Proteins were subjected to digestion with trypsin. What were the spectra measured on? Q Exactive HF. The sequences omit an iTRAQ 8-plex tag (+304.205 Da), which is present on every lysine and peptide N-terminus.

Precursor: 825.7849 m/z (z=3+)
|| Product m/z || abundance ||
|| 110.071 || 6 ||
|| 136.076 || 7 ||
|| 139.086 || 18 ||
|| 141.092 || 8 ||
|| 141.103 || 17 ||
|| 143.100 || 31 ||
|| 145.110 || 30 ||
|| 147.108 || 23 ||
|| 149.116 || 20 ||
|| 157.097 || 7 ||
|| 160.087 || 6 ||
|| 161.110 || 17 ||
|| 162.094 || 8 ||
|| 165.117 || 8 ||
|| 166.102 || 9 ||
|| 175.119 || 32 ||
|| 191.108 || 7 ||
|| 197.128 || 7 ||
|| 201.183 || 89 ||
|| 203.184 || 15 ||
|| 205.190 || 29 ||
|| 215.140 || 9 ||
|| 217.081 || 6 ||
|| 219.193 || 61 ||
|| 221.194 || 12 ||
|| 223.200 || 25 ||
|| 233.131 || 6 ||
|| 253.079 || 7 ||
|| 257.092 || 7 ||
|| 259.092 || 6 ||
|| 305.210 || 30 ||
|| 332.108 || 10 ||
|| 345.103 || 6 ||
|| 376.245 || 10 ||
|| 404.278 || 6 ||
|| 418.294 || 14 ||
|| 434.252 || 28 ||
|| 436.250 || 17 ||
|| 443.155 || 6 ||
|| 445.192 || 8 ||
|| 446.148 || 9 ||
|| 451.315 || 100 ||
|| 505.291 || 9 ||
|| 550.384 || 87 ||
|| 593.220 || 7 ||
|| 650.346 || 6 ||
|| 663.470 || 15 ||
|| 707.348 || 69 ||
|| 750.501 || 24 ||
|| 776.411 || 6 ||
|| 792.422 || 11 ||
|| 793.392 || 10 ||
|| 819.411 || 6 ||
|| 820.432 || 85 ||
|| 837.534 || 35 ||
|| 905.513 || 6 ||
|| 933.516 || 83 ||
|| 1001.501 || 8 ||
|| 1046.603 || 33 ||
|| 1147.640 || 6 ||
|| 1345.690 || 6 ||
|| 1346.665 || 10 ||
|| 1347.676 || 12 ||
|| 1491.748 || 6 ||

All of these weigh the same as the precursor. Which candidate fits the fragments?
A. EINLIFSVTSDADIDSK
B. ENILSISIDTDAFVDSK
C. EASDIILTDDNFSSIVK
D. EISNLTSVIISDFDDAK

It is C, EASDIILTDDNFSSIVK.

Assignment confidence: 99%
Ions assigned:
m/z 451.32: y1
m/z 550.38: y2
m/z 663.47: y3
m/z 750.50: y4
m/z 837.53: y5
m/z 434.25: b1
m/z 505.29: b2
m/z 707.35: b4
m/z 820.43: b5
m/z 933.52: b6
m/z 1046.60: b7
m/z 1147.64: b8
m/z 1491.75: b11
m/z 197.13: LT-H2O internal
m/z 215.14: LT internal
m/z 217.08: TD internal
m/z 332.11: TDD internal
m/z 345.10: DDN internal
m/z 445.19: LTDD internal
m/z 446.15: TDDN internal
m/z 305.21: intact tag